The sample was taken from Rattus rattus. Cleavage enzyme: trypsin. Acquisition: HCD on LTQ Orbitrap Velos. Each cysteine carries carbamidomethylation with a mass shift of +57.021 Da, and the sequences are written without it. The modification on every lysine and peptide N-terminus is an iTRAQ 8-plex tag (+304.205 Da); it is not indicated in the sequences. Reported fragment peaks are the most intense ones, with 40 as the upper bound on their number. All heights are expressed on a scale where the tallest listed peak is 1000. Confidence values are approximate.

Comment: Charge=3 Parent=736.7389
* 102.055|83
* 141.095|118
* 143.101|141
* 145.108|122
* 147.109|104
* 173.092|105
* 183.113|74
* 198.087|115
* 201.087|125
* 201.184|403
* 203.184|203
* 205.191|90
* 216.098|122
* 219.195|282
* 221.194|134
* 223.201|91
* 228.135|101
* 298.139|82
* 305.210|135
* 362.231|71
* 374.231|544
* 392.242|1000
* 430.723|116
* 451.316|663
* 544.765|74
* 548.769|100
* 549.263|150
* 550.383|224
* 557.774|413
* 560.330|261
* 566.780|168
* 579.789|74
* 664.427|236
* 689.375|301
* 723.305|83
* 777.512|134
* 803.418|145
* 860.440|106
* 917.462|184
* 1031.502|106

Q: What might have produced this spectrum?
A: {"SPAENGGNTAEVLNVK": 0.99}

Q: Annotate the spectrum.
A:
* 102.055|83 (Imm-E)
* 141.095|118 (unassigned)
* 143.101|141 (unassigned)
* 145.108|122 (unassigned)
* 147.109|104 (unassigned)
* 173.092|105 (internal TA)
* 183.113|74 (unassigned)
* 198.087|115 (internal NT-H2O)
* 201.087|125 (internal AE)
* 201.184|403 (unassigned)
* 203.184|203 (unassigned)
* 205.191|90 (unassigned)
* 216.098|122 (internal NT)
* 219.195|282 (unassigned)
* 221.194|134 (unassigned)
* 223.201|91 (unassigned)
* 228.135|101 (internal LN)
* 298.139|82 (internal PAE)
* 305.210|135 (tag ion)
* 362.231|71 (unassigned)
* 374.231|544 (unassigned)
* 392.242|1000 (b(1))
* 430.723|116 (unassigned)
* 451.316|663 (y(1))
* 544.765|74 (unassigned)
* 548.769|100 (unassigned)
* 549.263|150 (unassigned)
* 550.383|224 (y(2))
* 557.774|413 (unassigned)
* 560.330|261 (b(3))
* 566.780|168 (unassigned)
* 579.789|74 (unassigned)
* 664.427|236 (y(3))
* 689.375|301 (b(4))
* 723.305|83 (unassigned)
* 777.512|134 (y(4))
* 803.418|145 (b(5))
* 860.440|106 (b(6))
* 917.462|184 (b(7))
* 1031.502|106 (b(8))

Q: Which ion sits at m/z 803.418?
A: For m/z 803.418, the assignment is b(5): the first 5 residues (SPAEN), charge 1+.

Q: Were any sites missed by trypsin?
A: Missed cleavages: none.